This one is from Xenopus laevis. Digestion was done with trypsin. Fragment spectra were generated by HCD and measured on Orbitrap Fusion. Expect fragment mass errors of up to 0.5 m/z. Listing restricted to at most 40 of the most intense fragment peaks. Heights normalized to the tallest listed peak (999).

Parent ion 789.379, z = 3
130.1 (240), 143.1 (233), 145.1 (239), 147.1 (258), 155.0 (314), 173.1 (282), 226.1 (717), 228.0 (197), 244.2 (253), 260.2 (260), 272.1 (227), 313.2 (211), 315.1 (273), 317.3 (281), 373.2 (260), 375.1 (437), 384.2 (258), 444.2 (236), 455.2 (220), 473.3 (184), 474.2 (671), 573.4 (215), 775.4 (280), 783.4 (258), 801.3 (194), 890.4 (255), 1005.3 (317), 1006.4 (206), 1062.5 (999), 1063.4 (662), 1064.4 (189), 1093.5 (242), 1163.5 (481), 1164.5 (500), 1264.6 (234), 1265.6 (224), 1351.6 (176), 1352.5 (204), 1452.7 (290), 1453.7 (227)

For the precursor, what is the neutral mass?
Take the m/z, subtract 1.00728, multiply what remains by 3, and you get 2365.115 Da.

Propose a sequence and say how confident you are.
ATAASAAEAGITSTTGDDSDEALLK - 99%

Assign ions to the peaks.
{"130.1": "y1-NH3", "145.1": "a2", "147.1": "y1", "155.0": "b2-H2O", "173.1": "b2", "226.1": "b3-H2O", "244.2": "b3", "260.2": "y2", "315.1": "b4", "373.2": "y3", "384.2": "b5-H2O", "444.2": "y4", "455.2": "b6-H2O", "473.3": "b6", "573.4": "y5", "775.4": "y7", "801.3": "b10", "890.4": "y8", "1005.3": "y9", "1006.4": "y9 M+1", "1062.5": "y10", "1063.4": "y10 M+1", "1163.5": "y11", "1264.6": "y12", "1265.6": "y12 M+1", "1351.6": "y13", "1452.7": "y14", "1453.7": "y14 M+1"}

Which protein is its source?
26S proteasome non-ATPase regulatory subunit 4 (XELAEV_18042999mg, A0A974C575), residues 497 to 521 (shared; other genes: 3).

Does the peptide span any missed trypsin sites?
Missed cleavages: none.